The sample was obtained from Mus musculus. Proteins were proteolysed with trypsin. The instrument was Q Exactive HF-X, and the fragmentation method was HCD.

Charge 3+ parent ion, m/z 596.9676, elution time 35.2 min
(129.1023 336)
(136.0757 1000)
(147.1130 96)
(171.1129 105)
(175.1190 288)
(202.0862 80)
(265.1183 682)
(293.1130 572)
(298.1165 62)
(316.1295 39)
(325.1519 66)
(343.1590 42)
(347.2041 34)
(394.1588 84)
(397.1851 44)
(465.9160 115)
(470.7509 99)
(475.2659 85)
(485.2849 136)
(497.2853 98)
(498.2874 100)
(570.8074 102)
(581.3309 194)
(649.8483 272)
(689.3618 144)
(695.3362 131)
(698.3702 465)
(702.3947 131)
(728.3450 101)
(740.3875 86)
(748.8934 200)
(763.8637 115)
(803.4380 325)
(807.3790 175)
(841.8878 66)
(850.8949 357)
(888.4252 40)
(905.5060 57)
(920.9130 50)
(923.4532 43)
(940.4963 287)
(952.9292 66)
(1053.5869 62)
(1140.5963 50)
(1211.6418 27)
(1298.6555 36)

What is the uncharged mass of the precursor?
(m/z − 1.00728) × 3 = 1787.881 Da.

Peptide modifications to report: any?
Nope.

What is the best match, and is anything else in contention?
YETPSASLHTQVQTAR, 99%

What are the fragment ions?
{"136.0757": "immonium Y", "175.1190": "y_1", "265.1183": "a_2", "293.1130": "b_2", "343.1590": "int. PSAS", "347.2041": "y_3", "394.1588": "b_3", "465.9160": "y_13^3+", "470.7509": "y_8^2+", "475.2659": "y_4", "570.8074": "y_10^2+", "649.8483": "y_12^2+", "689.3618": "y_13-H2O^2+", "698.3702": "y_13^2+", "702.3947": "y_6", "740.3875": "y_14-NH3^2+", "748.8934": "y_14^2+", "763.8637": "b_14-NH3^2+", "803.4380": "y_7", "923.4532": "y_8-NH3", "940.4963": "y_8", "1053.5869": "y_9", "1140.5963": "y_10", "1211.6418": "y_11", "1298.6555": "y_12"}